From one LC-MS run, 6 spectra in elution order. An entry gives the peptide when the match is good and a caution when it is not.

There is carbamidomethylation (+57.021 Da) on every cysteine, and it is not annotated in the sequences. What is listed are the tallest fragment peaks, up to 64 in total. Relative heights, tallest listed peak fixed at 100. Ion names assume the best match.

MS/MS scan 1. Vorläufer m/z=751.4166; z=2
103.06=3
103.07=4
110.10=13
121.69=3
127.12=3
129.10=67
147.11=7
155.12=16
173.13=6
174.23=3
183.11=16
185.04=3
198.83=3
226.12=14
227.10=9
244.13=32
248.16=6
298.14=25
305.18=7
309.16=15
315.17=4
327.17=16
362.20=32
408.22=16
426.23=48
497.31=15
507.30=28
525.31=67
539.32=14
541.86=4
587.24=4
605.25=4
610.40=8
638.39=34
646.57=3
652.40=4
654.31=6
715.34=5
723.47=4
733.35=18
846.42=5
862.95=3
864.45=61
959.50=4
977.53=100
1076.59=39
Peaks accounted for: y1 +K at 147.11, y2 +T at 248.16, y3 +G at 305.18, y4 +G at 362.20, y6 +EY at 654.31, y8 +LP at 864.45, y9 +L at 977.53, y10 +V at 1076.59, b2 +[+26.0157]-VG at 183.11, b3 +D at 298.14, b4 +K at 426.23, b5 +V at 525.31, b6 +L at 638.39, y1-H2O at 129.10, y7-H2O at 733.35, b4-H2O at 408.22, b5-H2O at 507.30, a2 at 155.12, a5 at 497.31, a6 at 610.40, int. PE at 227.10, int. DK at 244.13
Call: [+26.0157]-VGDKVLLPEYGGTK (confidence 0.90)

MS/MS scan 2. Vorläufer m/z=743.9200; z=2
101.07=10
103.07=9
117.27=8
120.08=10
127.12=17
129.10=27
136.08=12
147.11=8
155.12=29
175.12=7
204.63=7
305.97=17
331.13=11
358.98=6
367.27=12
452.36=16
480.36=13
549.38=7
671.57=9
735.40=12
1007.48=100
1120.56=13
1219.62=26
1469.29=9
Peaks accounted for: y1 +R at 175.12, y9 at 1007.48, y10 +I at 1120.56, y11 +V at 1219.62, b1 +[+26.0157]-K at 155.12, b3 +LV at 367.27, b4 +I at 480.36, a1 at 127.12, a4 at 452.36, precursor-NH3++ at 735.40, imm. Y at 136.08
Call: [+26.0157]-KLVIPSELGYGER (confidence 0.35)

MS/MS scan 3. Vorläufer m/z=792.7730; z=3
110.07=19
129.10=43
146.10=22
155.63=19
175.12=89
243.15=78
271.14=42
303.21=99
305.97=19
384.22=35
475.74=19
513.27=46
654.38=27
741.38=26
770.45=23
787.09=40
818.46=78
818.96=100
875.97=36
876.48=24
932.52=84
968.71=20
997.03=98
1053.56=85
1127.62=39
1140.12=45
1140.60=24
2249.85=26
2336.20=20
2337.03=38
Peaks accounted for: y1 +R at 175.12, y2 +K at 303.21, y7 at 770.45, y12++ at 654.38, y15++ +TNL at 818.46, y16++ +D at 875.97, y17++ +L at 932.52, y18++ +E at 997.03, b2 +[+26.0157]-PF at 271.14, b3 +L at 384.22, b4 +E at 513.27, b6 +LD at 741.38, a2 at 243.15, precursor-NH3+++ at 787.09, y15++ M+1 at 818.96
Call: [+26.0157]-PFLELDTNLPANRVPAGLEKR (confidence 0.30)

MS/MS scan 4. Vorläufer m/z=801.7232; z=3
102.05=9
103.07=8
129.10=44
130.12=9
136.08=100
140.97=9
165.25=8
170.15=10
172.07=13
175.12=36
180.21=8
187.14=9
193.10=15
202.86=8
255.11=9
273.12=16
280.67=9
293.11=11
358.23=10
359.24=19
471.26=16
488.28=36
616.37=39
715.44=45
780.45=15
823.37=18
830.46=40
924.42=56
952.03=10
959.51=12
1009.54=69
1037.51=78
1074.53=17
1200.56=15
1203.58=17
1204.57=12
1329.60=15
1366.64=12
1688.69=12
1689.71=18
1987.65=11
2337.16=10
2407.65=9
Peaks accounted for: y1 +R at 175.12, y3 +AI at 359.24, y4 +E at 488.28, y5 +K at 616.37, y6 +V at 715.44, y6++ at 358.23, y7 +D at 830.46, y8 +E at 959.51, y9 +D at 1074.53, y10 +E at 1203.58, y11 +Y at 1366.64, b7 at 823.37, b8 +T at 924.42, b9 +I at 1037.51, b10 +Y at 1200.56, b11 +E at 1329.60, b14 +DED at 1688.69, y4-NH3 at 471.26, int. YE at 293.11, imm. E at 102.05, imm. Y at 136.08, b14 M+1 at 1689.71
Call: LGLMRDDTIYEDEDVKEAIR plus a sodium ion in place of a proton (+21.982 Da), site not determined (confidence 0.90)

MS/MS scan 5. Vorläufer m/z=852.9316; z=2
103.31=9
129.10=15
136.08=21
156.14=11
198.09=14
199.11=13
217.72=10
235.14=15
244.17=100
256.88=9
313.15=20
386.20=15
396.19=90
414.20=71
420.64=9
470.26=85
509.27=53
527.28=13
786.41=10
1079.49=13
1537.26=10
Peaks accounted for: y2 +PK at 244.17, y4 +PE at 470.26, y9 at 1079.49, b2 +[+27.9949]-GI at 199.11, b3 +N at 313.15, b4 +T at 414.20, b5 +L at 527.28, y1-H2O at 129.10, b4-H2O at 396.19, b5-H2O at 509.27, a4 at 386.20, imm. Y at 136.08
Call: [+27.9949]-GINTLVTYDMVPEPK (confidence 0.90)

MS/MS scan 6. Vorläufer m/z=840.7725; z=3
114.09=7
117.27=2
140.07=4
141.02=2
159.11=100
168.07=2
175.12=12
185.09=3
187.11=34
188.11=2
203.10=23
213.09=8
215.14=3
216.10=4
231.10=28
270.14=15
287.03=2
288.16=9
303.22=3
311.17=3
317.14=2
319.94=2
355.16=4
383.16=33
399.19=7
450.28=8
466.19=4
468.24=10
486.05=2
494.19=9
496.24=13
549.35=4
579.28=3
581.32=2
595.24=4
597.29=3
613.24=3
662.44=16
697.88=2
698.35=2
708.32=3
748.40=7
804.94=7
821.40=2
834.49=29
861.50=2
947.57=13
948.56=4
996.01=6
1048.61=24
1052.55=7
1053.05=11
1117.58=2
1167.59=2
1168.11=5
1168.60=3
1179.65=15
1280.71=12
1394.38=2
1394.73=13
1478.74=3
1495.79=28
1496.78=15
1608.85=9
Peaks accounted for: y1 +R at 175.12, y2 +K at 303.22, y3 +F at 450.28, y4 +V at 549.35, y5 +I at 662.44, y7 +GD at 834.49, y8 +L at 947.57, y9 +T at 1048.61, y10 +M at 1179.65, y11 +T at 1280.71, y12 +N at 1394.73, y12++ at 697.88, y13 +T at 1495.79, y13++ at 748.40, y14 +I at 1608.85, y14++ at 804.94, y15++ +I at 861.50, y18++ +N[-17.0265]GD at 996.01, y19++ +L at 1052.55, y21++ +TE at 1167.59, b2 +SV at 187.11, b3 +T at 288.16, y10-H2O++ at 581.32, y13-NH3 at 1478.74, b3-H2O at 270.14, b4-H2O at 399.19, a2 at 159.11, int. TE-CO at 203.10, int. TE-H2O at 213.09, int. IT at 215.14, int. TN at 216.10, int. TE at 231.10, int. TNT at 317.14, int. LN[-17.0265]GD at 383.16, y19++ M+1 at 1053.05
Call: SVTELN[-17.0265]GDIITNTMTLGDIVFKR (confidence 0.70)

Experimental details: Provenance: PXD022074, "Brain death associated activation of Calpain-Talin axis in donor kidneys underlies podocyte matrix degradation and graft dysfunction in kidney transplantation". Species sampled: Homo sapiens. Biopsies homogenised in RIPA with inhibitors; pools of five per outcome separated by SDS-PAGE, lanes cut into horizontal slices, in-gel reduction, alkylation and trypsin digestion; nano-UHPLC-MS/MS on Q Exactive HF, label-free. Conditions of this sample: run type: fraction series; material: kidney cortex biopsy, pooled; fraction: gel slice 23. Proteolysis was carried out with trypsin. Spectra were acquired on Q Exactive HF.